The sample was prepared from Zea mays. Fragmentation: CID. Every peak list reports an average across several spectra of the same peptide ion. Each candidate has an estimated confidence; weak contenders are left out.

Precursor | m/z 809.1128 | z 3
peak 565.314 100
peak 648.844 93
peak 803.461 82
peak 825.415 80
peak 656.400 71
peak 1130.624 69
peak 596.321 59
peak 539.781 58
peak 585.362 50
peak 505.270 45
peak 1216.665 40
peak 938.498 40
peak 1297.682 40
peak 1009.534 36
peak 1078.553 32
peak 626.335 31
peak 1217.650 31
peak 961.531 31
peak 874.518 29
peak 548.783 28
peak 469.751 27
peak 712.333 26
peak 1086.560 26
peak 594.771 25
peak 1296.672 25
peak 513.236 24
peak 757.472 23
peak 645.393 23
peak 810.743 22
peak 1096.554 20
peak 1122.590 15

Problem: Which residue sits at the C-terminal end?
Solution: R, arginine.

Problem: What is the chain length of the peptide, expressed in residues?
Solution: 24 residues long.

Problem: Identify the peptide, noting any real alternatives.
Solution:
- HFALDGALLASLSPASAFAPLSLR (secure)

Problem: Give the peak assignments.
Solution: 469.75 [b9(2+)], 505.27 [b10(2+)], 539.78 [b11-H2O(2+)], 548.78 [b11(2+)], 565.31 [y11(2+)], 585.36 [y5], 596.32 [b12-H2O(2+)], 648.84 [b13(2+)], 656.40 [y6], 712.33 [b7], 803.46 [y7], 825.42 [b8], 874.52 [y8], 938.50 [b9], 961.53 [y9], 1009.53 [b10], 1078.55 [b11-H2O], 1096.55 [b11], 1216.67 [y12], 1217.65 [y12 isotope], 1296.67 [b13], 1297.68 [b13 isotope]

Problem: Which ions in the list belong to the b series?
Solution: b7, b8, b9, b10, b11 and b13.

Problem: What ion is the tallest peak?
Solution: The signal at m/z 565.314 corresponds to y11(2+), namely the last 11 residues (PASAFAPLSLR), charge 2+.

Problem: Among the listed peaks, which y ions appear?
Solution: y5, y6, y7, y8, y9, y11 and y12.